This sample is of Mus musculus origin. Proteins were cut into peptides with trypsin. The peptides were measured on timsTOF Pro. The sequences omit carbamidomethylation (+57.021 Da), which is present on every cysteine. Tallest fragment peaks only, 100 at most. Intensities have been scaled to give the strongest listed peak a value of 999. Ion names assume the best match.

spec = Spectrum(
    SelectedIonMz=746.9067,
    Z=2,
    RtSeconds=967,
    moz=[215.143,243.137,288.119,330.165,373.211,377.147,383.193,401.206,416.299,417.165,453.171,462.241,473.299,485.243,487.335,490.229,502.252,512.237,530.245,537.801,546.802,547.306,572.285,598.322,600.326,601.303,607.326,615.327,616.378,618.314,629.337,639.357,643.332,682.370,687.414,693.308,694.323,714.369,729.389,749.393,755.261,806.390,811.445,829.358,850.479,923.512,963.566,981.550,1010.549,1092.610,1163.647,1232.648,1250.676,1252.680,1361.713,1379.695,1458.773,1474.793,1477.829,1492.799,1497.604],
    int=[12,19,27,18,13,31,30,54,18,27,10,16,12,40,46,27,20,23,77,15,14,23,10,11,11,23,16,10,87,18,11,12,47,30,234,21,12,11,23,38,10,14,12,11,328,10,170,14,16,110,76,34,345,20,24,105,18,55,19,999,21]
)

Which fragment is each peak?
416.299  y3 +IKR
487.335  y4 +A
616.378  y5 +E
687.414  y6 +A
850.479  y7 +Y
963.566  y8 +L
1092.610  y9 +E
546.802  y9^2
1163.647  y10 +A
1250.676  y11 +S
1379.695  y12 +E
243.137  b2 +LE
330.165  b3 +S
401.206  b4 +A
530.245  b5 +E
643.332  b6 +L
806.390  b7 +Y
537.801  y9-H2O^2
1232.648  y11-H2O
1361.713  y12-H2O
383.193  b4-H2O
512.237  b5-H2O
215.143  a2
373.211  a4
502.252  a5
1492.799  precursor
288.119  ESA internal
417.165  ESAE internal

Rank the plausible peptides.
LESAELYAEAIKR
Confidence: confident

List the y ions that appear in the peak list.
y3, y4, y5, y6, y7, y8, y9, y10, y11 and y12.

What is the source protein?
Large ribosomal subunit protein mL40 (Mrpl40, Q9Z2Q5), residues 152 to 164.

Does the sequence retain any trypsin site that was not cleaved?
Number missed: 1, directly after K12.